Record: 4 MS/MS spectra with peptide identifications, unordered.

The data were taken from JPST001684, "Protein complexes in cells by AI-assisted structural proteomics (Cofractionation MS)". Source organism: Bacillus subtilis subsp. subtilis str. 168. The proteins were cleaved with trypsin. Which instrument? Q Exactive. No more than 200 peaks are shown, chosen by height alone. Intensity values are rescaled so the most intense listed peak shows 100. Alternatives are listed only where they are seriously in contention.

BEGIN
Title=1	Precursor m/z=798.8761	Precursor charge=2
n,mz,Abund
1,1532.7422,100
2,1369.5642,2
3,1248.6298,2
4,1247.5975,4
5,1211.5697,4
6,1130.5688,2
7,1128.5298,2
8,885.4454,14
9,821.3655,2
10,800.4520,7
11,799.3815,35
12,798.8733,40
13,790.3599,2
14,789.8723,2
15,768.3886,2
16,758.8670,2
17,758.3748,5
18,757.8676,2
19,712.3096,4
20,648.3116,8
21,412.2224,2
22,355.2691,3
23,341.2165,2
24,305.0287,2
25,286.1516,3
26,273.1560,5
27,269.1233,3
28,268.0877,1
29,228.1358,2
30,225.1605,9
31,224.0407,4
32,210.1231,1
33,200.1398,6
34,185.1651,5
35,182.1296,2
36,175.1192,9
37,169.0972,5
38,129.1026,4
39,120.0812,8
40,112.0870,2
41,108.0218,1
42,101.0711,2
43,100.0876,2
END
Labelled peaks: y1+ = 175.1192 | y5+ = 712.3096 | b2+ = 286.1516 | b8+ = 885.4454 | b10+ = 1128.5298 | y5-CH4SO+ = 648.3116 | y11-CH4SO+ = 1247.5975 | b2-NH3+ = 269.1233 | precursor-H2O++ = 789.8723 | precursor-NH3++ = 790.3599 | precursor++ = 798.8733 | immonium Q = 101.0711 | immonium R-NH3 = 112.0870 | immonium F = 120.0812 | precursor++ M+1 = 799.3815
Candidate: ERVSQGIDNEFM(ox)R [0.90]
Modifications: oxidation on M12; Calculated mass: 1595.7362 Da; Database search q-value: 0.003; Protein: Lactate utilization protein B (lutB, O07021); Protein's organism: Bacillus subtilis; Order not fixed by the main ion series: E1-R2, V3-D8, N9-E10, F11-M12

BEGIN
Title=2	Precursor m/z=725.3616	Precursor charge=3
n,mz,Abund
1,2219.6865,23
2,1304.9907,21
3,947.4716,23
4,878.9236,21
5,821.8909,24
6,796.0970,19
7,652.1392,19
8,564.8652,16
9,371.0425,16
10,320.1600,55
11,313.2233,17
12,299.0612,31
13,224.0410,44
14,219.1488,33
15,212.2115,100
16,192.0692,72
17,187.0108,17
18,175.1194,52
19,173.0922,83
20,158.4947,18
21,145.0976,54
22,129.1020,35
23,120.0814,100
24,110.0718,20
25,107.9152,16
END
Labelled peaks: y1+ = 175.1194 | y8+ = 947.4716 | y14++ = 821.8909 | b2+ = 173.0922 | b3+ = 320.1600 | a2+ = 145.0976 | immonium H = 110.0718 | immonium F = 120.0814
Candidate: TAFVLNDHEVTSKEEALDR [0.90]
Modifications: none; Calculated mass: 2173.0651 Da; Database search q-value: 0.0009; Protein: Adenine deaminase (adeC, P39761); Protein's organism: Bacillus subtilis; Order not fixed by the main ion series: T1-A2, V4-L5, N6-T11, S12-D18

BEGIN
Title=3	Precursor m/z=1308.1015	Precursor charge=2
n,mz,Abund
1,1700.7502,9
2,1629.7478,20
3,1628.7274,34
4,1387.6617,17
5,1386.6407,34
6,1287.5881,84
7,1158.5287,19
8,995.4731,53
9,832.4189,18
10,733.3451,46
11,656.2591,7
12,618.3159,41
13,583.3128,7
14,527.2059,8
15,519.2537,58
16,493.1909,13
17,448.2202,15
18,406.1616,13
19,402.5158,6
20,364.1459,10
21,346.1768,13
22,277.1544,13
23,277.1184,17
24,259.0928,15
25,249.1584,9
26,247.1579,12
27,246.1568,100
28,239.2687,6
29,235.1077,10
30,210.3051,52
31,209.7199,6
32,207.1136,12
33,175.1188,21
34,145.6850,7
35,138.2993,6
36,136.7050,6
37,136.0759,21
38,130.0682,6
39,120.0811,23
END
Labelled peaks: y1+ = 175.1188 | y2+ = 246.1568 | y4+ = 448.2202 | y5+ = 519.2537 | y6+ = 618.3159 | y7+ = 733.3451 | y8+ = 832.4189 | y9+ = 995.4731 | y10+ = 1158.5287 | y11+ = 1287.5881 | y12+ = 1386.6407 | y14+ = 1628.7274 | b2+ = 277.1544 | b3-H2O+ = 346.1768 | a2+ = 249.1584 | internal SF-CO = 207.1136 | internal SF = 235.1077 | internal EE = 259.0928 | internal FE = 277.1184 | internal FEE = 406.1616 | internal SFEE = 493.1909 | immonium F = 120.0811 | immonium Y = 136.0759 | y2+ M+1 = 247.1579
Candidate: IYSFEEFANQVEYYVDVASDAR [0.99]
Modifications: none; Calculated mass: 2614.1864 Da; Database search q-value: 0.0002; Protein: Probable hydrolase YhcX (yhcX, P54608); Protein's organism: Bacillus subtilis; Order not fixed by the main ion series: I1-Y2, S3-A8, N9-Q10, S19-D20

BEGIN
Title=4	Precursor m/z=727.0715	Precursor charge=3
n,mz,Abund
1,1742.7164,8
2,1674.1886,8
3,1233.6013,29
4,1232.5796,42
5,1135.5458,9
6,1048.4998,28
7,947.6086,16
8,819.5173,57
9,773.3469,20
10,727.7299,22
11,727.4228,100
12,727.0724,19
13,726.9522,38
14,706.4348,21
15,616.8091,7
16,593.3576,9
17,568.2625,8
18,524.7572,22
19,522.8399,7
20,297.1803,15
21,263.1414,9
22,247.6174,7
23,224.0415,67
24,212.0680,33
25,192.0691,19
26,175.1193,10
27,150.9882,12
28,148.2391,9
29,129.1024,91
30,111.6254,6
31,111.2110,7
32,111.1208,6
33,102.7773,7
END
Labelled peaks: y1+ = 175.1193 | y8+ = 1048.4998 | y8++ = 524.7572 | y9+ = 1135.5458 | y9++ = 568.2625 | y10+ = 1232.5796 | y10++ = 616.8091 | b5+ = 593.3576 | b5++ = 297.1803 | b6+ = 706.4348 | b7+ = 819.5173 | b8+ = 947.6086 | b9++ = 522.8399 | precursor+++ = 727.0724
Candidate: RLHSVIIKPSPENQEYIR [0.90]
Modifications: none; Calculated mass: 2178.1909 Da; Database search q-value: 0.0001; Protein: tRNA uridine 5-carboxymethylaminomethyl modification enzyme MnmG (mnmG, P25812); Protein's organism: Bacillus subtilis; Order not fixed by the main ion series: R1-V5, P11-I17